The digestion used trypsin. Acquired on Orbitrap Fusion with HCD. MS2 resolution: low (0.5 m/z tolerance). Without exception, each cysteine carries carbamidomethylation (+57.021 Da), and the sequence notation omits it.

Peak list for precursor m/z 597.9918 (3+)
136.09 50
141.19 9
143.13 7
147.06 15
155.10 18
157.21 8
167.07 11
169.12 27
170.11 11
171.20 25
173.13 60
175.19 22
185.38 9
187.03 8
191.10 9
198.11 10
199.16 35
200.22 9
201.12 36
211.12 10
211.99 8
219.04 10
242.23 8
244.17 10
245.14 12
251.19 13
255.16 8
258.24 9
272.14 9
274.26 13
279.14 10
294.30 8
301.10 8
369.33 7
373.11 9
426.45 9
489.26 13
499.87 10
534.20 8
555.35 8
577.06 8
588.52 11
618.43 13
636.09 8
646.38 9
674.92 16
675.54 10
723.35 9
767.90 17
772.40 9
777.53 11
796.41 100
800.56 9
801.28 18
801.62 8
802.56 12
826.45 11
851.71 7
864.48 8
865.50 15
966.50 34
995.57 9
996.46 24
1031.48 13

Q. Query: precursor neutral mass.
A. Neutral mass = 3 × (m/z − 1.00728) = 1790.954 Da.

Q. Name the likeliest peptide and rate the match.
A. AEGGEILRPPPSVGVGTR
Confidence: confident

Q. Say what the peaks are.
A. 157.21 is y_1-H2O, 167.07 is y_3++, 173.13 is a_2, 175.19 is y_1, 201.12 is b_2, 245.14 is y_5++, 258.24 is b_3 or y_2-H2O, 489.26 is y_5, 588.52 is y_6, 618.43 is y_12++, 674.92 is y_13++, 767.90 is y_15++, 772.40 is y_8, 796.41 is y_16++, 800.56 is b_17-H2O++, 826.45 is b_8, 966.50 is y_10

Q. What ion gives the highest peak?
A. m/z 796.41 is identified as y_16++, representing the last 16 residues (GGEILRPPPSVGVGTR), charge 2+.

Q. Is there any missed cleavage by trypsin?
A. Zero.

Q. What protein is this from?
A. Ubiquinol oxidase (AB1Y20_010323, A0AB34K6T3), residues 72 to 89.

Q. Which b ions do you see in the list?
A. b2 and b8.